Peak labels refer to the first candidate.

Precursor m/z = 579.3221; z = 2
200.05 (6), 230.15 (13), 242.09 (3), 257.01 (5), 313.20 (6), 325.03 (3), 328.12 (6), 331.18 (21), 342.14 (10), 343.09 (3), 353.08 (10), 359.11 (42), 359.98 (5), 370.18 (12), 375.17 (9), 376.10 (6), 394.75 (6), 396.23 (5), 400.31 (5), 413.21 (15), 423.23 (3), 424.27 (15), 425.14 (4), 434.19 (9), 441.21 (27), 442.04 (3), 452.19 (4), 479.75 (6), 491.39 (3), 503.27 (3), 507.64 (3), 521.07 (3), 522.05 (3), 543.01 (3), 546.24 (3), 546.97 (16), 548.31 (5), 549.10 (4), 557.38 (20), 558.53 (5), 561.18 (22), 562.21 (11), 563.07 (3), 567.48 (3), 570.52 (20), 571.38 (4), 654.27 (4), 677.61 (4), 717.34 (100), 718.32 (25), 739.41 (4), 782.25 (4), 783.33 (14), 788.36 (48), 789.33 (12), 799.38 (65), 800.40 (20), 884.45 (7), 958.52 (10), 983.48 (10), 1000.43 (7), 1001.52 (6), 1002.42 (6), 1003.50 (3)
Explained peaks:
ion	m/z
y2 +DK(tmt)	491.39
y4 +PE	717.34
y4++	359.11
y5 +A	788.36
y5++	394.75
y7 +GI	958.52
y7++	479.75
b2 +AQ	200.05
b3 +G	257.01
b4 +I	370.18
b5 +A	441.21
b8 +PED	782.25
y6-NH3	884.45
b4-NH3	353.08
b5-H2O	423.23
b5-NH3	424.27
a4	342.14
a5	413.21
prec-H2O++	570.52
b5-NH3 M+1	425.14
b5 M+1	442.04
y4 M+1	718.32
y5 M+1	789.33
Proposed peptide: AQGIAPEDK(tmt)
Est. probability: 0.99
Error: +0.5 ppm | Protein match: Peptidyl-prolyl cis-trans isomerase D (PPID, Q08752) | Location: 333-341 | Protein's organism: Homo sapiens

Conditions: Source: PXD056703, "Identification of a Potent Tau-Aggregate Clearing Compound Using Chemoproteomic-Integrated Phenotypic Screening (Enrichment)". Species: Homo sapiens. The sample: strain: SH-SY5Y; material: cell lysate; extract: streptavidin enrichment of probe-labelled proteins. Protease used: trypsin. Measured on Orbitrap Fusion Lumos (CID). The fragment scans are low resolution (about ±0.5 m/z).